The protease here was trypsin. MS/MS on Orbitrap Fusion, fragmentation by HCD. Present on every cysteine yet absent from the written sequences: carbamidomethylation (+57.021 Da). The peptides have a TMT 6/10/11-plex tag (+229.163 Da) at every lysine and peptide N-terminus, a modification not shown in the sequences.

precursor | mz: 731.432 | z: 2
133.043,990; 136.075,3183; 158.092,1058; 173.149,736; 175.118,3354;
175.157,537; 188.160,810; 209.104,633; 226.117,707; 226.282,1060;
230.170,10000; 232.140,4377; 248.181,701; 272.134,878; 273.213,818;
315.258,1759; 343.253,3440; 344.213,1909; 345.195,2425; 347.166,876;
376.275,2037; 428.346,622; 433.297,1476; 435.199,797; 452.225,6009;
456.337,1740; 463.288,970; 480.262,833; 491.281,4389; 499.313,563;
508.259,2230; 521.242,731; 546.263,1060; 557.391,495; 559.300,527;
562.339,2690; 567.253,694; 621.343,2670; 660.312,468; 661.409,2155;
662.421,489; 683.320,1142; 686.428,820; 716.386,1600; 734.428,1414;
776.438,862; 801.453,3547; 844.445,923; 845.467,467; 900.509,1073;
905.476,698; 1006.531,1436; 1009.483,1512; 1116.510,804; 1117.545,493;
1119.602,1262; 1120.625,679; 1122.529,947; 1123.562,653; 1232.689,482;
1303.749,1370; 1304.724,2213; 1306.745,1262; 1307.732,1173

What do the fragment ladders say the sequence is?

The precursor appears at m/z 731.432 with charge 2+; its neutral mass is 1460.849 Da.

y ladder as read from the C-terminus, with water plus a proton (19.018) as the base:
y1 376.275: +357.257 = K(+229.16)
y2 433.297: +57.022 = G
y3 562.339: +129.042 = possibly E
y4 661.409: +99.070 = V
y5 776.438: +115.029 = D
y6 905.476: +129.038 = E
y7 1006.531: +101.055 = T
y8 1119.602: +113.071 = L/I
How far from the last y ion to MH+? 342.25 = L/I with the terminal +229.16

b ions read from the N-terminal end; the starting point is a proton (1.007):
b1 343.253: +342.246 = L/I with the terminal +229.16
b2 456.337: +113.084 = L/I
b3 557.391: +101.054 = T
b4 686.428: +129.037 = E
b5 801.453: +115.025 = D

The steps fix LLTEDV[129.042]GK, where a mass stands for residues that they leave open. L is written for L/I.

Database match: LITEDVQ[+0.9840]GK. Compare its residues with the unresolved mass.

Q[+0.9840] accounts for the 129.042 gap (calc. 129.043).
Total: 1460.849 Da calculated, 1460.849 Da from the precursor.

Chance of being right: 99%
Peak assignments: 376.275: y_1; 433.297: y_2; 562.339: y_3; 661.409: y_4; 776.438: y_5; 905.476: y_6; 1006.531: y_7; 1119.602: y_8; 343.253: b_1; 456.337: b_2; 557.391: b_3; 686.428: b_4; 801.453: b_5; 315.258: a_1; 428.346: a_2; 230.170: whole tag